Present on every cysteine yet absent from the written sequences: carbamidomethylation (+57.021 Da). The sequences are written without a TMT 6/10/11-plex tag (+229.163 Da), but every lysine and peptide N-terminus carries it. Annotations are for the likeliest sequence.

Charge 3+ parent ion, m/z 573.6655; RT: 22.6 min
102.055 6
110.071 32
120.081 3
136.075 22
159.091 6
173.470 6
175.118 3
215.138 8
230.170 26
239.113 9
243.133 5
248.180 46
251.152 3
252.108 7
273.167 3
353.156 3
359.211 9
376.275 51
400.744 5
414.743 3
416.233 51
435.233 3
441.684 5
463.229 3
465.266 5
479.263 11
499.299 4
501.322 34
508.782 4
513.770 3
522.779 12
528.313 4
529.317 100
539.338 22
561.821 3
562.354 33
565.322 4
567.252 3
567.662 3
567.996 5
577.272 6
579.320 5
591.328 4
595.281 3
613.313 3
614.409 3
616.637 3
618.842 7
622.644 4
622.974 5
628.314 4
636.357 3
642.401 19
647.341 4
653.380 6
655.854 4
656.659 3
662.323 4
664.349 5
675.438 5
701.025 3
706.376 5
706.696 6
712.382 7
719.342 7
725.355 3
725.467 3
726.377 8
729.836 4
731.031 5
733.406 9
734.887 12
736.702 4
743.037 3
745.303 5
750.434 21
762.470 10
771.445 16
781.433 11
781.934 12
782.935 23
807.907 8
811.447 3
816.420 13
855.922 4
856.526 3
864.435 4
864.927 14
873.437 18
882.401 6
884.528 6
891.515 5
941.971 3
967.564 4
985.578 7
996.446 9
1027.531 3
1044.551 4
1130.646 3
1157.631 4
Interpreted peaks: 376.275 y1 +K, 562.354 y2 +W, 675.438 y3 +I, 762.470 y4 +S, 891.515 y5 +E, 251.152 b2++ +DR, 414.743 b5++ +EVV, 479.263 b6++ +E, 1044.551 b7 +S, 522.779 b7++, 1157.631 b8 +I, 579.320 b8++, 273.167 y2-NH3++, 613.313 b3-NH3, 712.382 b4-NH3, 811.447 b5-NH3, 1027.531 b7-NH3, 513.770 b7-H2O++, 567.662 p-H2O+++, 567.996 p-NH3+++, 102.055 E immonium, 159.091 W immonium, 230.170 intact tag
Peptide candidates:
- DREVVESIWK, probability 99%
Modifications: only the fixed ones; Chemical formula: C72[13C]8H129N17[15N]2O22; Explained intensity: 22%; Bonds covered: 6 of 9; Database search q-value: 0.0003; Protein match: Cell division control protein 73 C-terminal domain-containing protein (CTHT_0033180, G0S5J5); Protein positions: 380-389; Stretches of unproven order: D1-R2, E3-V5

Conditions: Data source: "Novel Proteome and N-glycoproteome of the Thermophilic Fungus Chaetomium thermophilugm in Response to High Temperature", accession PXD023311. The sample material stems from Thermochaetoides thermophila. Recorded for this sample: strain: CGMCC 3.17990; material: mycelium; medium: CCM medium; time: 3 days growth; temperature: 30, 50 and 55 °C mixed in one TMT set; fraction: 18. Digestion: trypsin. Recorded with HCD fragmentation (instrument: Q Exactive Plus).